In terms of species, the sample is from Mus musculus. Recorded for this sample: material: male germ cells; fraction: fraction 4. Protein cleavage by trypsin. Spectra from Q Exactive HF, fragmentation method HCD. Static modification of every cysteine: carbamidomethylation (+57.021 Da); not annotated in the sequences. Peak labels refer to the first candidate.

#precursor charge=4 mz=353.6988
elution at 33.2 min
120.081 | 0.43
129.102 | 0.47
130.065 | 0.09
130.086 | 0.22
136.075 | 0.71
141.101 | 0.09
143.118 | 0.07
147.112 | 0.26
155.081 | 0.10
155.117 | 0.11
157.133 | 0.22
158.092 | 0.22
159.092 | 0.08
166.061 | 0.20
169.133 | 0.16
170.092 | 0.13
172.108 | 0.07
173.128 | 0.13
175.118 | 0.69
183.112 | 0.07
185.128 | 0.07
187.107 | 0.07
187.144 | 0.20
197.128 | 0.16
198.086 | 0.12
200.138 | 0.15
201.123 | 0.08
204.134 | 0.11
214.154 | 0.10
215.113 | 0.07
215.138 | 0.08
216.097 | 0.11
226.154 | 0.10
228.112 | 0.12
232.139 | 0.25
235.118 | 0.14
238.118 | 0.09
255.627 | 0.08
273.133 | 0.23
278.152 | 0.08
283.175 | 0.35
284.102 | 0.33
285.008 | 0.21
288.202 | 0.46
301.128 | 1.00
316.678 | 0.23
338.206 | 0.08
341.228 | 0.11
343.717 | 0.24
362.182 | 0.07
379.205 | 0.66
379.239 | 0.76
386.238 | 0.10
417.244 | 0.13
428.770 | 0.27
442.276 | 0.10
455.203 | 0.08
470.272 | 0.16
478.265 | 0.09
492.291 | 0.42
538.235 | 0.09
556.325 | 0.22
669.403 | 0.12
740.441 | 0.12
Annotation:
175.12,y1
288.20,y2
417.24,y3
343.72,y5(2+)
379.24,y6(2+)
428.77,y7(2+)
556.33,y10(2+)
301.13,b2
455.20,b4
158.09,y1-NH3
669.40,y5-NH3
740.44,y6-NH3
538.24,b5-H2O
273.13,a2
155.08,internal PG
157.13,internal AL-CO
173.13,internal TV-CO
183.11,internal TV-H2O
185.13,internal AL
201.12,internal TV
235.12,internal HP
341.23,internal ALR
470.27,internal ALRE
136.08,Imm-Y
Assignment: YHPGTVALREIR
Confidence: near certain
PTMs: none
Elemental formula: C63H102N20O17
Theoretical neutral mass: 1410.7732 Da
Precursor mass error: -5.0 ppm
Matched intensity: 48%
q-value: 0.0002
Observed mass: 1410.766 Da